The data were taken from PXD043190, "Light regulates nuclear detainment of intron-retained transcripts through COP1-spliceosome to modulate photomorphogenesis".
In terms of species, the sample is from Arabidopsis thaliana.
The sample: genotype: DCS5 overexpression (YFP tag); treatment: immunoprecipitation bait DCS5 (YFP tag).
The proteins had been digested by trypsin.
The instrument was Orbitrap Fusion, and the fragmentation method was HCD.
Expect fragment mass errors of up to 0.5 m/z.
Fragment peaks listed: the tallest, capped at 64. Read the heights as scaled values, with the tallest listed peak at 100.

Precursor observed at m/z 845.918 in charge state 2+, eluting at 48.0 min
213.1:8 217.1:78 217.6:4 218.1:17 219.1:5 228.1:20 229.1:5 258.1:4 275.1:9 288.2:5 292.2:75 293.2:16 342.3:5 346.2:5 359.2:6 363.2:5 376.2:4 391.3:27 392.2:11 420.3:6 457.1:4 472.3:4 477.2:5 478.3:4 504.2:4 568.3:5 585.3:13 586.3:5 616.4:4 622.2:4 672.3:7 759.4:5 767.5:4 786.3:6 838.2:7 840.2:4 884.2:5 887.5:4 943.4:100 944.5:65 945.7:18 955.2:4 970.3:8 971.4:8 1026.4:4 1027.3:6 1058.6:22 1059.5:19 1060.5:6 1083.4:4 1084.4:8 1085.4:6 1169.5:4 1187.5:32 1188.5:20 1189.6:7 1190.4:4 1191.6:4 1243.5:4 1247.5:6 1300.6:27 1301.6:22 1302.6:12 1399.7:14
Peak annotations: y9 (943.4), b2 (292.2), y9 iso1 (944.5), y11 (1187.5), y12 (1300.6), b3 (391.3), y10 (1058.6), y12 iso1 (1301.6), y11 iso1 (1188.5), y13 (1399.7), y5 (585.3), b2-NH3 (275.1), y6 (672.3), y3 (359.2), y2 (288.2), y5-NH3 (568.3), a3 (363.2), y7 (759.4), y5 iso1 (586.3), b4 (504.2), y11-H2O (1169.5), b5-NH3 (616.4), y9++ (472.3)
Rank 1: YQVLEDPSSSPEAIR
Confidence: 99%
Close rivals: none
Modifications: none
Formula: C73H115N19O27
Matched intensity: 57%
Bonds covered: 10 of 14
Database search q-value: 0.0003
Termini: one end was not made by the enzyme